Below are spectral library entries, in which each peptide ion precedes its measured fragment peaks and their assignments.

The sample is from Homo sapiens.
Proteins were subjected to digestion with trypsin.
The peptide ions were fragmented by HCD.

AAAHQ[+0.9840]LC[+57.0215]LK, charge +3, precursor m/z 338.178
400.2087 / 100 y6++; 209.1026 / 79 AH internal; 110.0712 / 79 immonium H; 115.0865 / 63 a2; 129.1019 / 63 y1-H2O;
147.1123 / 62 y1; 130.0859 / 56 y1-NH3; 645.3276 / 51 y5-NH3; 662.3516 / 34 y5; 534.2943 / 33;
644.3408 / 30; 192.0761 / 29; 421.2093 / 26; 260.1959 / 24 y2; 266.1238 / 24;
382.6901 / 23; 435.7272 / 22 y7++; 143.0810 / 22 b2; 181.1078 / 19 AH-CO internal; 280.1393 / 18 AAH internal;
262.1287 / 17; 134.0266 / 14; 136.0863 / 14; 143.1174 / 14; 540.2214 / 13 HQ[+0.9840]LC[+57.0215] internal;
166.0606 / 13; 408.1965 / 12; 403.1573 / 12; 682.2955 / 12; 471.2466 / 11 y8++;
799.4092 / 11 y6; 386.1358 / 10; 275.1047 / 10; 247.1099 / 10; 361.1972 / 9;
653.3032 / 9; 521.2826 / 8; 385.1520 / 8; 242.1492 / 8; 379.2059 / 7;
297.1662 / 7; 453.7278 / 7; 611.2570 / 7; 242.1849 / 7 y2-H2O; 418.2099 / 7;
450.2446 / 7; 249.0971 / 7; 427.2133 / 6 y7-NH3++; 164.0818 / 6; 647.3417 / 6;
516.2425 / 6; 155.0922 / 6; 138.0657 / 6; 403.2027 / 5 y3-NH3; 224.1385 / 5;
197.1277 / 5; 319.1481 / 5; 322.6759 / 4; 590.2949 / 4; 406.2437 / 4;
625.3101 / 4; 191.0920 / 4; 626.3254 / 4; 356.7012 / 4
Confidence: confident, 99%

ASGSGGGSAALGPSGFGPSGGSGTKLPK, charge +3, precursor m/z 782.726
244.1649 / 100 y2; 765.8981 / 86 y17++; 136.0753 / 49; 822.4393 / 47 y18++; 159.0761 / 39 b2;
1022.5253 / 38 y24++; 198.0869 / 38 b3-H2O; 159.1125 / 37; 857.9578 / 36 y19++; 129.1020 / 35 y1-H2O;
120.0807 / 35 immonium F; 774.4095 / 34; 131.0813 / 34 a2; 737.3885 / 33 y16++; 1085.5930 / 33 y12;
514.7891 / 33 y11++; 690.8271 / 32; 1179.5710 / 31; 543.2997 / 31 y12++; 893.4778 / 29 y20++;
1028.5713 / 27 y11; 994.0139 / 26 y23++; 921.4780 / 26; 357.2486 / 24 y3; 145.0605 / 21 SG internal;
258.1078 / 20; 1380.6479 / 20; 1065.5305 / 19; 937.4938 / 19 y21++ M+1; 303.1291 / 19 b4;
1122.5516 / 19; 1094.5532 / 19 y26++; 681.8226 / 19; 276.1659 / 18; 965.5034 / 18 y22++;
141.0656 / 16 b2-H2O; 1008.5074 / 16; 285.1184 / 15 b4-H2O; 614.2514 / 15 b9-H2O; 375.2344 / 14;
844.4910 / 14 y9; 175.1188 / 14; 399.1607 / 13 b6-H2O; 226.1544 / 13 y2-H2O; 936.9926 / 13 y21++;
685.2888 / 13 b10-H2O; 147.1126 / 13 y1; 1530.7910 / 13 y17; 342.1400 / 12 b5-H2O; 110.0713 / 12;
187.1075 / 12; 645.3439 / 12 y14++; 774.8680 / 11; 202.0817 / 11 GSG internal; 185.0918 / 11 PS internal;
816.3825 / 11 b11; 798.3734 / 11 b11-H2O; 271.1032 / 11; 113.0709 / 11; 216.0974 / 10 b3;
703.2968 / 10 b10; 224.1020 / 10; 249.1596 / 10; 456.1830 / 10 b7-H2O
Confidence: confident, 99%

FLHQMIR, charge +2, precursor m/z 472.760
110.0710 / 100 immonium H; 120.0803 / 91 immonium F; 547.2996 / 57 y4; 684.3583 / 53 y5; 187.1430 / 49;
175.1179 / 46 y1; 575.3495 / 45; 233.1631 / 41 a2; 173.1274 / 30; 419.2417 / 30 y3;
129.1016 / 25; 244.1637 / 25; 342.6817 / 20 y5++; 143.1170 / 20; 254.1479 / 20;
136.0750 / 18; 185.1638 / 18; 171.1120 / 17; 375.2327 / 15; 775.4637 / 15;
249.0964 / 14; 674.4146 / 14; 266.1230 / 14 HQ internal; 529.2923 / 13 y4-H2O; 729.3701 / 12;
380.2056 / 12 b3-H2O; 416.2226 / 12; 147.1116 / 12; 201.1222 / 12; 130.0858 / 11;
398.2179 / 10 b3; 251.1487 / 9 LH internal; 288.2010 / 9 y2; 325.2206 / 9; 226.1533 / 9;
158.0916 / 8 y1-NH3; 530.2806 / 8; 155.0920 / 7; 732.3495 / 7; 271.1744 / 7 y2-NH3;
272.1595 / 7; 325.1638 / 6; 447.2182 / 6; 215.1383 / 6; 248.1126 / 6;
846.4990 / 6; 510.2481 / 5 LHQM internal; 488.3188 / 5; 183.1116 / 3; 315.2003 / 3;
134.9926 / 3; 219.1119 / 3; 557.3404 / 3; 120.0715 / 3; 261.1578 / 3 b2;
397.1619 / 3 HQM internal; 219.1478 / 3; 379.1521 / 3; 155.1171 / 3; 169.1327 / 3;
246.1794 / 3; 226.1171 / 3; 357.2201 / 2; 141.1015 / 2
Confidence: probable, 90%

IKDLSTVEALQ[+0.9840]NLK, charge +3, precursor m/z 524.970
687.4086 / 100 y6; 503.2859 / 92 y4; 616.3709 / 87 y5; 816.4517 / 64 y7; 374.2424 / 59 y3;
129.1033 / 51 y1-H2O; 485.2752 / 49 y4-H2O; 136.0767 / 41; 201.1248 / 38 LS internal; 658.3821 / 35 b6;
357.2161 / 34 b3; 492.2556 / 31; 798.4399 / 28 y7-H2O; 357.1778 / 26 LQ[+0.9840]N internal; 640.3710 / 26 b6-H2O;
229.1197 / 25 DL internal; 260.1990 / 25 y2; 147.1139 / 25 y1; 173.1297 / 24 LS-CO internal; 157.1347 / 20 AL-CO internal;
510.2602 / 19; 244.0945 / 17 Q[+0.9840]N internal; 243.1353 / 17 LQ[+0.9840] internal; 175.1205 / 17; 468.2482 / 16;
486.2719 / 15; 361.2232 / 15; 242.1878 / 15 b2; 130.0874 / 15 y1-NH3; 385.2113 / 14;
288.2049 / 14; 605.3289 / 14; 622.3745 / 14; 308.6887 / 13 y5++; 170.0936 / 13;
399.1897 / 12; 757.4481 / 12 b7; 120.0818 / 12; 155.0827 / 11; 621.3066 / 11;
185.1299 / 11 AL internal; 262.1524 / 11; 347.2208 / 11; 545.2976 / 11; 339.2062 / 11 b3-H2O;
200.1405 / 10; 186.1241 / 10; 226.0841 / 10; 509.2769 / 10; 644.3660 / 10;
623.3595 / 9; 296.1637 / 9; 270.1471 / 9; 626.3558 / 9; 183.1139 / 8 LS-H2O internal;
153.0669 / 8; 245.1283 / 8; 573.2940 / 8; 255.0215 / 8; 201.0886 / 8 EA internal;
527.2861 / 8; 513.3062 / 8; 183.0779 / 8 EA-H2O internal; 541.3066 / 8
Confidence: probable, 95%